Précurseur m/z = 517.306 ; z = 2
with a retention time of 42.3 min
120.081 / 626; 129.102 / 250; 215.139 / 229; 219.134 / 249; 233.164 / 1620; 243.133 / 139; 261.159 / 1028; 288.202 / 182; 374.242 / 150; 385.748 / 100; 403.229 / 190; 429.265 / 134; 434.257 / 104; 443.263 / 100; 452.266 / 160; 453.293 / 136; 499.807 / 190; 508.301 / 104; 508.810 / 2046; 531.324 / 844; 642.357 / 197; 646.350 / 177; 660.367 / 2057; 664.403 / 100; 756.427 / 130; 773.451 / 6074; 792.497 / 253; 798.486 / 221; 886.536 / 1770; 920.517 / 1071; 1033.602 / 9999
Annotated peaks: 120.08 (immonium F); 215.14 (internal LE-CO); 233.16 (a2); 243.13 (internal LE); 261.16 (b2); 288.20 (y2); 374.24 (b3); 403.23 (y3); 508.30 (p-H2O++); 531.32 (y4); 642.36 (y5-H2O); 660.37 (y5); 756.43 (y6-NH3); 773.45 (y6); 886.54 (y7); 1033.60 (p)
Peptide call: FLLEKDRL
Est. probability: 99%
Modifications: none | Chemical formula: C48H80N12O13 | Calculated mass: 1032.5968 Da | Matched intensity: 83% | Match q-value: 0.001 | Protein's organism: Homo sapiens | Neutral mass: 1032.597 Da | Stretches of unproven order: R7-L8

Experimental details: Source organism: Homo sapiens. Recorded for this sample: strain: C8166; material: T cell line cells; treatment: uninfected; extract: HLA class I-bound peptides (W6/32 immunoprecipitation). Digestion enzyme: none used. The mass spectrometer was Orbitrap Fusion Lumos.